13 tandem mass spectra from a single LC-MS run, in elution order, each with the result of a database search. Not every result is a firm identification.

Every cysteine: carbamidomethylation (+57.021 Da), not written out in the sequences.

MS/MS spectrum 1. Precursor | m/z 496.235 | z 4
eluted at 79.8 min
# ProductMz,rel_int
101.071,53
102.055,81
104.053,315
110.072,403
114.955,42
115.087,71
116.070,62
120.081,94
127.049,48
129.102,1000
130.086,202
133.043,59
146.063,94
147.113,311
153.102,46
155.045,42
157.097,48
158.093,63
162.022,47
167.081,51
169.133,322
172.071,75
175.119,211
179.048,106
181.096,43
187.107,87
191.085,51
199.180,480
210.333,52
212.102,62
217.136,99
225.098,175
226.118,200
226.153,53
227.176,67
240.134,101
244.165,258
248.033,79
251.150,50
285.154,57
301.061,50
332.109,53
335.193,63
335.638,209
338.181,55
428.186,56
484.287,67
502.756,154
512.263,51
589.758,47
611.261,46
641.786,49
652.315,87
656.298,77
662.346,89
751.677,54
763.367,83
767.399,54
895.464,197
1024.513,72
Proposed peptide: unknown

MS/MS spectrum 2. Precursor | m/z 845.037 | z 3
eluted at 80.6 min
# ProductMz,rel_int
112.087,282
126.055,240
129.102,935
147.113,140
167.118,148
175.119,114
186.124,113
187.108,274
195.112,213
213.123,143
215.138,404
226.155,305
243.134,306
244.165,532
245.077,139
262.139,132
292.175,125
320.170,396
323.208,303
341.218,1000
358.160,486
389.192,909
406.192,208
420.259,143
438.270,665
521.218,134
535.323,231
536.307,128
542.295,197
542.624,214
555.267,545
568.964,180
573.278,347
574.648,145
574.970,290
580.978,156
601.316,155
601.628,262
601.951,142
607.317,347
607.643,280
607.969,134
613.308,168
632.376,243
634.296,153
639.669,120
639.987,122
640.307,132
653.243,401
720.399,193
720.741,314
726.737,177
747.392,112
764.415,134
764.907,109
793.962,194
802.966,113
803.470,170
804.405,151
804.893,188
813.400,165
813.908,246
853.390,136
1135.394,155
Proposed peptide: no peptide assigned

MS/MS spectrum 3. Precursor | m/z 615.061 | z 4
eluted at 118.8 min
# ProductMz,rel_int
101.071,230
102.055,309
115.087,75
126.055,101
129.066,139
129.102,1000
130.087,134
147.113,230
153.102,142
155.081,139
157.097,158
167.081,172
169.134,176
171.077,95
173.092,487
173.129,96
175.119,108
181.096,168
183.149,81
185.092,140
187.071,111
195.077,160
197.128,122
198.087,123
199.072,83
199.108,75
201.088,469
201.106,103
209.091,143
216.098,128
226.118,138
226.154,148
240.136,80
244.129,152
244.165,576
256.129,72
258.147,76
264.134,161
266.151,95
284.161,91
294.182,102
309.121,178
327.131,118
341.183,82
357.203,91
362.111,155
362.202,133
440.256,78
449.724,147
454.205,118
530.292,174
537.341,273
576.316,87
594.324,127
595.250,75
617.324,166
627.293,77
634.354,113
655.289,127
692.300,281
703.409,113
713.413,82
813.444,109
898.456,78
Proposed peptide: QSQQPMKPIS(ph)PVKDPVSPASQK
P(correct): 90%
Bond coverage: 6 of 21
Matched peaks: 147.113: y1 +K; 362.202: y3 +SQ; 530.292: y5 +PA; 617.324: y6 +S; 813.444: y8 +PV; 216.098: b2 +QS; 129.102: y1-18; 130.087: y1-17; 258.147: y2-17; 173.092: y3-17^2+; 198.087: b2-18; 199.072: b2-17; 327.131: b3-17; 454.205: b4-18; 101.071: a1; 256.129: int SPA; 266.151: int PVS-18; 284.161: int PVS; 341.183: int KDP

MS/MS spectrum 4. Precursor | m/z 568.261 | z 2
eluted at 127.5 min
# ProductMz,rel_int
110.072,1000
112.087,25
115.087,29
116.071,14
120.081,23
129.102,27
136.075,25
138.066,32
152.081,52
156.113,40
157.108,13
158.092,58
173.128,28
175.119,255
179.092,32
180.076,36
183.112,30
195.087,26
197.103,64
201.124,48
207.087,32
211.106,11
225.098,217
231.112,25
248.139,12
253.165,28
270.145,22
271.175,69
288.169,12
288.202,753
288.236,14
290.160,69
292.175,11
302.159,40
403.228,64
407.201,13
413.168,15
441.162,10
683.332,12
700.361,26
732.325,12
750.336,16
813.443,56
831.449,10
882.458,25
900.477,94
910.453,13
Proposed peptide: HSLS(ph)LDDIR
P(correct): 98%
Bond coverage: 4 of 8
Matched peaks: 175.119: y1 +R; 288.202: y2 +I; 403.228: y3 +D; 225.098: b2 +HS; 157.108: y1-18; 158.092: y1-17; 271.175: y2-17; 700.361: y6-98; 813.443: y7-98; 900.477: y8-98; 207.087: b2-18; 407.201: b4-98; 750.336: b7-98; 197.103: a2; 173.128: int SL-28; 183.112: int SL-18; 201.124: int SL; 110.072: H immonium; 112.087: R-17 immonium

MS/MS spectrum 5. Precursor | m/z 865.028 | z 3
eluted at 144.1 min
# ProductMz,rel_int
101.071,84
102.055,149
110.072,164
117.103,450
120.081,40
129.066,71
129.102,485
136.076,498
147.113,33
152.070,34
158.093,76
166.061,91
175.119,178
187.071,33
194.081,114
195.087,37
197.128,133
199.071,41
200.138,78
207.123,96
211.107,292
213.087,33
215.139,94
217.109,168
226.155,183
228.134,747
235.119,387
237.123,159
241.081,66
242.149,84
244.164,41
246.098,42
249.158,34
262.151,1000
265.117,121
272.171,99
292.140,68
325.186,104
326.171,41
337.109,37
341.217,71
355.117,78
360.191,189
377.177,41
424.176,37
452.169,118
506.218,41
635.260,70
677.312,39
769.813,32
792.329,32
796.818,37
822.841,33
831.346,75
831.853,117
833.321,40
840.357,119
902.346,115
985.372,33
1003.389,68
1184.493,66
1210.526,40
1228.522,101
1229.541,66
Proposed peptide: VQLTYLPHGCPKTS(ph)S(ph)EEEDSR
P(correct): 35%
Alternative assignments: VQLTY(ph)LPHGCPKTSS(ph)EEEDSR (20%); VQLTYLPHGCPKT(ph)SS(ph)EEEDSR (15%); VQLTY(ph)LPHGCPKTS(ph)SEEEDSR (5%)
Matched peaks, taking the likeliest candidate: 175.119: y1 +R; 262.151: y2 +S; 377.177: y3 +D; 506.218: y4 +E; 635.260: y5 +E; 228.134: b2 +VQ; 341.217: b3 +L; 158.093: y1-17; 833.321: y7-98; 211.107: b2-17; 200.138: a2; 292.140: int PHG; 355.117: int HGC; 452.169: int PHGC; 101.071: Q immonium; 102.055: E immonium; 110.072: H immonium; 136.076: Y immonium

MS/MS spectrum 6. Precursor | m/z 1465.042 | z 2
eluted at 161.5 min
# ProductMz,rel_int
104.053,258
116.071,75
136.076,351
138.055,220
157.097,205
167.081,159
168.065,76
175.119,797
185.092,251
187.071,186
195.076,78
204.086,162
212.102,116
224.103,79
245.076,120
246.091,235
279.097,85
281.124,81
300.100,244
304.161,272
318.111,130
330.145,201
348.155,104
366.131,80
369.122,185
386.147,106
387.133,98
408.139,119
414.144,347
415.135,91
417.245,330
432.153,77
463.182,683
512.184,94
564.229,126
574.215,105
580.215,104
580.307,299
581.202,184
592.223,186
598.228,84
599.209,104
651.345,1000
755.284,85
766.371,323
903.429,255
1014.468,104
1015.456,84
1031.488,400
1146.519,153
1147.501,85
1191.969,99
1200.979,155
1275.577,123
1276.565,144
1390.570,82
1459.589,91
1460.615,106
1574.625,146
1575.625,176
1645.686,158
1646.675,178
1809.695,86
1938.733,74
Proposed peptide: EGMNPSYDEYADS(ph)DEDQHDAYLER
P(correct): 98%
Bond coverage: 12 of 23
Matched peaks: 175.119: y1 +R; 304.161: y2 +E; 417.245: y3 +L; 580.307: y4 +Y; 651.345: y5 +A; 766.371: y6 +D; 903.429: y7 +H; 1031.488: y8 +Q; 1146.519: y9 +D; 187.071: b2 +EG; 318.111: b3 +M; 432.153: b4 +N; 1014.468: y8-17; 1574.625: y13-98; 300.100: b3-18; 414.144: b4-18; 512.184: b5-17; 598.228: b6-18; 599.209: b6-17; 157.097: int PS-28; 167.081: int PS-18; 185.092: int PS; 212.102: int NP; 245.076: int DE; 246.091: int MN; 279.097: int YD; 330.145: int PSY-18; 348.155: int PSY; 366.131: int SYD; 408.139: int YDE; 463.182: int PSYD; 592.223: int PSYDE; 755.284: int PSYDEY; 104.053: M immonium; 136.076: Y immonium; 1575.625: y13-98 13C

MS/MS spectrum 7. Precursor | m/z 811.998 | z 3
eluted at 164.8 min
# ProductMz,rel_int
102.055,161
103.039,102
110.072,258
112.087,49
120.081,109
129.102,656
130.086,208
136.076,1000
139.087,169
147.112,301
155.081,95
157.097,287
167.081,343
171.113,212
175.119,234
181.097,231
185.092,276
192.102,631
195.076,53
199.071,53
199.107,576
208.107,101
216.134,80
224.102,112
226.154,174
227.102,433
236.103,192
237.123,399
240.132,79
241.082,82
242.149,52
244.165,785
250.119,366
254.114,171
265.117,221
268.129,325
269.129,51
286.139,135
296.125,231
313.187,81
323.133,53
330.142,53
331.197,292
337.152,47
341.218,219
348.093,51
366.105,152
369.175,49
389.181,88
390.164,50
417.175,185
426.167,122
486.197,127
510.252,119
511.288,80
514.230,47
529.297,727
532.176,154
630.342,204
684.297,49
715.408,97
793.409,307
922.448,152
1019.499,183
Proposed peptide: YTPTSPSYS(ph)PSS(ph)PEYTPTSPK
P(correct): 15%
Alternative assignments: YTPTS(ph)PSYS(ph)PSSPEYTPTSPK (15%); YTPTS(ph)PSYSPSS(ph)PEYTPTSPK (10%); YTPTSPSYS(ph)PS(ph)SPEYTPTSPK (10%)
Matched peaks, taking the likeliest candidate: 147.112: y1 +K; 244.165: y2 +P; 331.197: y3 +S; 529.297: y5 +PT; 630.342: y6 +T; 793.409: y7 +Y; 922.448: y8 +E; 1019.499: y9 +P; 510.252: y9^2+; 265.117: b2 +YT; 129.102: y1-18; 130.086: y1-17; 226.154: y2-18; 313.187: y3-18; 157.097: y3-18^2+; 511.288: y5-18; 237.123: a2; 268.129: int PTS-18; 286.139: int PTS; 390.164: int PEY; 102.055: E immonium; 136.076: Y immonium

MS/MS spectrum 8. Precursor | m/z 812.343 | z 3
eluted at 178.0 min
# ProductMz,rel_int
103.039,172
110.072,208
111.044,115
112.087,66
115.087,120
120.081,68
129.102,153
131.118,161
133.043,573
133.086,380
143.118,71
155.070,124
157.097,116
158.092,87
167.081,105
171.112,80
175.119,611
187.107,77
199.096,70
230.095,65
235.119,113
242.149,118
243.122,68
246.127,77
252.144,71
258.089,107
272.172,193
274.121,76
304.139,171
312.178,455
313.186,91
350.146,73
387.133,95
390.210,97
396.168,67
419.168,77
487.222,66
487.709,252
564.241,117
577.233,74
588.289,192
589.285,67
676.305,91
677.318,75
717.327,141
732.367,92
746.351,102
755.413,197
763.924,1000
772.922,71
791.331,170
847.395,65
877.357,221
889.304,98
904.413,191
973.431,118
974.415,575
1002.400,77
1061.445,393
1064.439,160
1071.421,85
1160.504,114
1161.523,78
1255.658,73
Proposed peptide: SAS(ph)PHDVDLCLVSPCEFEHR
P(correct): 70%
Alternative assignments: S(ph)ASPHDVDLCLVSPCEFEHR (25%)
Matched peaks, taking the likeliest candidate: 175.119: y1 +R; 312.178: y2 +H; 588.289: y4 +FE; 717.327: y5 +E; 877.357: y6 +C; 974.415: y7 +P; 487.709: y7^2+; 1061.445: y8 +S; 1160.504: y9 +V; 889.304: b8; 1002.400: b9 +L; 158.092: y1-17; 577.233: b6-98; 676.305: b7-98; 791.331: b8-98; 396.168: b8-98^2+; 904.413: b9-98; 1064.439: b10-98; 187.107: int VS; 230.095: int PC-28; 235.119: int PH; 246.127: int LC-28; 258.089: int PC; 274.121: int LC; 350.146: int PHD; 387.133: int PCE; 564.241: int PHDVD; 110.072: H immonium; 112.087: R-17 immonium; 120.081: F immonium; 133.043: C(cam) immonium

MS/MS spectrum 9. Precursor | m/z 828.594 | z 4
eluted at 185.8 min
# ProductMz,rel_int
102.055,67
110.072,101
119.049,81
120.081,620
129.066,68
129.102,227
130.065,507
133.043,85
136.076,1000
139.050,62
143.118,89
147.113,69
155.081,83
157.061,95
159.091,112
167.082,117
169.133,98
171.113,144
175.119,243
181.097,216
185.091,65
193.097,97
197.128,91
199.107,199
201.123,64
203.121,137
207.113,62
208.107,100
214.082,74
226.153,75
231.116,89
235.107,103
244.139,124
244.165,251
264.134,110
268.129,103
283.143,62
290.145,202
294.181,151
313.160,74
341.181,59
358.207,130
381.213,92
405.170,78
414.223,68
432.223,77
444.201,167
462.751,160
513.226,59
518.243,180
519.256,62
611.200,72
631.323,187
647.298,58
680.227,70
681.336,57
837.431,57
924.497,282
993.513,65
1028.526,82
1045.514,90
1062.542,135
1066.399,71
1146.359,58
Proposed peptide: RSS(ph)MSSCGSSGYFSSSPTLSSS(ph)PPVLCNPK
P(correct): 20%
Alternative assignments: RSS(ph)MSSCGSSGYFSSS(ph)PTLSSSPPVLCNPK (15%); RSS(ph)MSSCGSSGYFSSSPTLS(ph)SSPPVLCNPK (5%); RS(ph)SMSSCGSSGYFSSSPTLSSS(ph)PPVLCNPK (5%)
Matched peaks, taking the likeliest candidate: 147.113: y1 +K; 244.165: y2 +P; 358.207: y3 +N; 518.243: y4 +C; 631.323: y5 +L; 414.223: y7^2+ +PV; 924.497: y8 +P; 462.751: y8^2+; 244.139: b2 +RS; 129.102: y1-18; 226.153: y2-18; 341.181: y3-17; 993.513: y9-98; 313.160: b3-98; 444.201: b4-98; 611.200: b5-18; 1066.399: b11-98; 1146.359: b11-18; 167.082: int SP-18; 169.133: int PV-28; 171.113: int PT-28; 181.097: int PT-18; 185.091: int SP; 197.128: int PV; 199.107: int PT; 201.123: int LS; 207.113: int FS-28; 235.107: int FS; 294.181: int PPV; 681.336: int PPVLCN; 120.081: F immonium; 133.043: C(cam) immonium; 136.076: Y immonium

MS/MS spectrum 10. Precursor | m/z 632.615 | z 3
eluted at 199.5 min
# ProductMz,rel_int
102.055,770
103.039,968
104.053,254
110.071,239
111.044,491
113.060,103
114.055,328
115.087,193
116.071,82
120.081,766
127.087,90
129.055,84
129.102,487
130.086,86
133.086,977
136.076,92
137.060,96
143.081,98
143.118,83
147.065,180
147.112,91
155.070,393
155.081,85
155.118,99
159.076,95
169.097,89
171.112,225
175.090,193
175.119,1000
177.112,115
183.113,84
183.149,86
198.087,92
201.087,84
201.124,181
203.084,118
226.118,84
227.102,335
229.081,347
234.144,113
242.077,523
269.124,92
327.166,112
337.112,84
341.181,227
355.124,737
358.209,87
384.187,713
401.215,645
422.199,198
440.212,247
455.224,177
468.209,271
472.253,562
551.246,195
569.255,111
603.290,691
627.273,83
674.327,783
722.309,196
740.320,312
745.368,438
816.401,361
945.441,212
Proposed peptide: (ac)-ADGS(ph)LTGGGLEAAAMAPER
P(correct): 95%
Bond coverage: 10 of 18
Matched peaks: 175.119: y1 +R; 401.215: y3 +PE; 472.253: y4 +A; 603.290: y5 +M; 674.327: y6 +A; 745.368: y7 +A; 816.401: y8 +A; 945.441: y9 +E; 114.055: b1 +(ac)-A; 229.081: b2 +D; 384.187: y3-17; 455.224: y4-17; 355.124: b4-98; 468.209: b5-98; 569.255: b6-98; 740.320: b9-98; 201.087: a2; 115.087: int AA-28; 143.081: int AA; 143.118: int GL-28; 159.076: int TG; 169.097: int AP; 171.112: int GL; 175.090: int AM-28; 203.084: int AM; 227.102: int PE; 102.055: E immonium; 104.053: M immonium

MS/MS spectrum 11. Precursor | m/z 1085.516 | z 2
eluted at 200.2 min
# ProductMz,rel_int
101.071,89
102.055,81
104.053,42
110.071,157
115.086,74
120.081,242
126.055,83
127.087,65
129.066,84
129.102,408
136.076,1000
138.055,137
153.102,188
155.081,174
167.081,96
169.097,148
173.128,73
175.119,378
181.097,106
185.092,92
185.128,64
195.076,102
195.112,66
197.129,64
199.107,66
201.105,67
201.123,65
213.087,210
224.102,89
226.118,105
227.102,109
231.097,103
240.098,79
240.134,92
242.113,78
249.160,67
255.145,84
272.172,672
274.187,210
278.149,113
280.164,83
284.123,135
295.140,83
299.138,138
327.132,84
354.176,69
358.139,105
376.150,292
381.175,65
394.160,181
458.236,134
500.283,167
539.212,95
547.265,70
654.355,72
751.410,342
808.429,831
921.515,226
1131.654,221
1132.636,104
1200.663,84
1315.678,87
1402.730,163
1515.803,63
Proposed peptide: ETYYLSDS(ph)PLLGPPVGEPR
P(correct): 85%
Bond coverage: 10 of 18
Matched peaks: 175.119: y1 +R; 272.172: y2 +P; 458.236: y4 +GE; 654.355: y6 +PV; 751.410: y7 +P; 808.429: y8 +G; 921.515: y9 +L; 1131.654: y11 +PL; 231.097: b2 +ET; 394.160: b3 +Y; 255.145: y2-17; 1200.663: y12-98; 1402.730: y14-98; 1515.803: y15-98; 213.087: b2-18; 376.150: b3-18; 539.212: b4-18; 102.055: a1; 127.087: int GP-28; 155.081: int GP; 173.128: int LS-28; 195.112: int PP; 197.129: int PV; 199.107: int EP-28; 201.123: int LS; 227.102: int EP; 284.123: int GEP; 299.138: int YY-28; 327.132: int YY; 136.076: Y immonium

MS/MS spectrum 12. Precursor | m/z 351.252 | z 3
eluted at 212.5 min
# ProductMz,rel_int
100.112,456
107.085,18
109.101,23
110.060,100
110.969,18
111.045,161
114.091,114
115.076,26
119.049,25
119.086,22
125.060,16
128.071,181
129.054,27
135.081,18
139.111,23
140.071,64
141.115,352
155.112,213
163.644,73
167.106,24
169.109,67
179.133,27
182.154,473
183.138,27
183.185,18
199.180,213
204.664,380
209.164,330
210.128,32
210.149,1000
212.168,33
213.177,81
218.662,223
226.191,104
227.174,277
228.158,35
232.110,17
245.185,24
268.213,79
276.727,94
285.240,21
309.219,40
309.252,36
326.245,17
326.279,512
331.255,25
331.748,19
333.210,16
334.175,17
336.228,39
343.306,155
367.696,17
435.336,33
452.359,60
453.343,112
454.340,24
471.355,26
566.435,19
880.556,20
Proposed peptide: no reliable match

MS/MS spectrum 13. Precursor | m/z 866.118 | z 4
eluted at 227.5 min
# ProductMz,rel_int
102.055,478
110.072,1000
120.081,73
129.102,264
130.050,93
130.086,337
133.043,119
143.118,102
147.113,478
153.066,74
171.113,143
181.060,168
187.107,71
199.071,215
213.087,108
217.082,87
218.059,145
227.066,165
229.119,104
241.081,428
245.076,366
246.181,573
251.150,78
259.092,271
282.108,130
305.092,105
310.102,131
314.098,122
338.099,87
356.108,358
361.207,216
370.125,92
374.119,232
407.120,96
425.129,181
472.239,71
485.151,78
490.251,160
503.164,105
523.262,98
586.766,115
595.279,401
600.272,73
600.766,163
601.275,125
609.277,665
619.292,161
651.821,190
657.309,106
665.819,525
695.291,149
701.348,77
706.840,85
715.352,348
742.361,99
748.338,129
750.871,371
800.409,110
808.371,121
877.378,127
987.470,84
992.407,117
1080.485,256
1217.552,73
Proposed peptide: no peptide assigned

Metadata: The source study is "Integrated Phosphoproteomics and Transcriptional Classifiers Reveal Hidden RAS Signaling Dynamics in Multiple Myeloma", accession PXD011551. Material from Homo sapiens was analysed. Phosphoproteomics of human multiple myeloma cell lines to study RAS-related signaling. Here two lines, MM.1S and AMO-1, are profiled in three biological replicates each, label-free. The sample: health: multiple myeloma; strain: MM.1S; extract: phosphopeptide enrichment (Fe3+-IMAC). The protease used was trypsin. Mass spectrometer: Q Exactive Plus. Fragmentation method: HCD.